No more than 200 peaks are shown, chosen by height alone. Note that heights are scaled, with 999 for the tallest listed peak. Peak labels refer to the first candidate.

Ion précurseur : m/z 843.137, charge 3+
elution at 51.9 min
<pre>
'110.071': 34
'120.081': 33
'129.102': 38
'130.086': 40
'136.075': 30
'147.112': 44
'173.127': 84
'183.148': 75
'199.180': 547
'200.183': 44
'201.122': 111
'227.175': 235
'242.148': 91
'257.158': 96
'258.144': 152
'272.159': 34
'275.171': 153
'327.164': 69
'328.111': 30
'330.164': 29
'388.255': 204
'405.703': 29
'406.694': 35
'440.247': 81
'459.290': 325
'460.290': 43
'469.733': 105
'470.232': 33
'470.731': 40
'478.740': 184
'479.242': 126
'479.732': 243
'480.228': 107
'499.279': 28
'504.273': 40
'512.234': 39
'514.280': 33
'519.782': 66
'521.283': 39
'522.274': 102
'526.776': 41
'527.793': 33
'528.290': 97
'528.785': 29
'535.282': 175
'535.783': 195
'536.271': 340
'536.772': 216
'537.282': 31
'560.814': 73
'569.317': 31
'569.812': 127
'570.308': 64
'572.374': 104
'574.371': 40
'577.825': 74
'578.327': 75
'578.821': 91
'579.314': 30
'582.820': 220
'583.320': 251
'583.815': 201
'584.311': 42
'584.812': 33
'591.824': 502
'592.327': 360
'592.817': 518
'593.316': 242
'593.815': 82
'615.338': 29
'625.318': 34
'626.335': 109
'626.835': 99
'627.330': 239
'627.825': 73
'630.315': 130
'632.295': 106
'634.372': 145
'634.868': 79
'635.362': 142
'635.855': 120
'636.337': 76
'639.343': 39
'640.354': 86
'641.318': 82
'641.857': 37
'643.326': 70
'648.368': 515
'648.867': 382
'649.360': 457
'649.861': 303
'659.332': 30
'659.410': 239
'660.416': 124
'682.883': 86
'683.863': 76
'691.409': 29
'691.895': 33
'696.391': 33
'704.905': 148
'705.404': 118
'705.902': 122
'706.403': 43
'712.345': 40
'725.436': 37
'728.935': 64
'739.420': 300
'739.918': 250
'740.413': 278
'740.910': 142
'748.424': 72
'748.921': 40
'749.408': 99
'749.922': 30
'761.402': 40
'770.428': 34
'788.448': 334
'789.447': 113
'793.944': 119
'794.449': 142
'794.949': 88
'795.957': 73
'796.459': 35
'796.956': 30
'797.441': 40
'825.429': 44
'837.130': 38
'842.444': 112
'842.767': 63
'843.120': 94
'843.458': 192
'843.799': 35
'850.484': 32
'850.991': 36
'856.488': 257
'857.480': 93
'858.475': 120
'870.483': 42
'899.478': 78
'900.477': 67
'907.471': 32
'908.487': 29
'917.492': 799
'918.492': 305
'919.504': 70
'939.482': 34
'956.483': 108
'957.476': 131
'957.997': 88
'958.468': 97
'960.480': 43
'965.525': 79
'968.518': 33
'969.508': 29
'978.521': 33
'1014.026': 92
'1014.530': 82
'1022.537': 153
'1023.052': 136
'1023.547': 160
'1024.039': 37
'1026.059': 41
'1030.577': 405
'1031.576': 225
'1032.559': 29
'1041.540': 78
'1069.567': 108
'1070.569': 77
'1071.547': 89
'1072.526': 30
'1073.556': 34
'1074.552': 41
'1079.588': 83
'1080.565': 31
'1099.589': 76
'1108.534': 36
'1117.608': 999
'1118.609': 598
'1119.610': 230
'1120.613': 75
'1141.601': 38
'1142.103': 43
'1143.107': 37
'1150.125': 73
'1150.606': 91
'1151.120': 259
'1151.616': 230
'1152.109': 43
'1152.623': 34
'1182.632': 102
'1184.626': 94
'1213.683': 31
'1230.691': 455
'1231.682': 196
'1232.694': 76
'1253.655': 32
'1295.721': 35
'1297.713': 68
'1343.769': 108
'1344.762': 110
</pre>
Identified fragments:
y1 147.112
y2 275.171
y3 388.255
y4 459.290
y5 572.374
y6 659.410
y7 788.448
y8 917.492
y9 1030.577
y10 1117.608
y11 1230.691
y12 1343.769
y20^2 1151.120
b2 227.175
b5 574.371
b7 858.475
b9^2 528.785
b10 1184.626
b10^2 592.817
b11 1297.713
b11^2 649.360
b13^2 749.408
b15^2 870.483
b17^2 978.521
y1-H2O 129.102
y1-NH3 130.086
y2-H2O 257.158
y2-NH3 258.144
y7-H2O 770.428
y8-H2O 899.478
y10-H2O 1099.589
y11-NH3 1213.683
y17-H2O^2 968.518
b9-H2O^2 519.782
b11-H2O^2 640.354
b13-H2O^2 740.413
b14-NH3^2 797.441
b17-H2O^2 969.508
b18-H2O^2 1026.059
b21-NH3^2 1182.632
a2 199.180
prec-H2O^3 837.130
int LS-CO 173.127
int LS 201.122
int QL 242.148
int SLA 272.159
int PTQ 327.164
int SIE 330.164
int PTQL 440.247
int PLHHM[Oxidation] 632.295
imm. H 110.071
a2 13C 200.183
y4 13C 460.290
b10^2 13C 593.316
b10^2 13C2 593.815
b11^2 13C 649.861
y6 13C 660.416
b13-H2O^2 13C 740.910
y7 13C 789.447
y8-H2O 13C 900.477
y8 13C 918.492
y9 13C 1031.576
y10 13C 1118.609
y10 13C2 1119.610
y10 13C3 1120.613
y20^2 13C 1151.616
y20^2 13C2 1152.109
y12 13C 1344.762
Ranked matches:
* LLPLHHM[Oxidation]PTQLLSIEESLALQK - 99%
Calculated mass: 2526.3880 Da | Intensity explained: 48% | Bond coverage: 16 of 21 | Protein match: DNA-directed RNA polymerase II subunit GRINL1A (POLR2M, P0CAP2) | Species: Homo sapiens | Precursor neutral mass: 2526.389 Da

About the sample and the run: Sample origin: Homo sapiens. Cleaved with trypsin. Fragmented using HCD.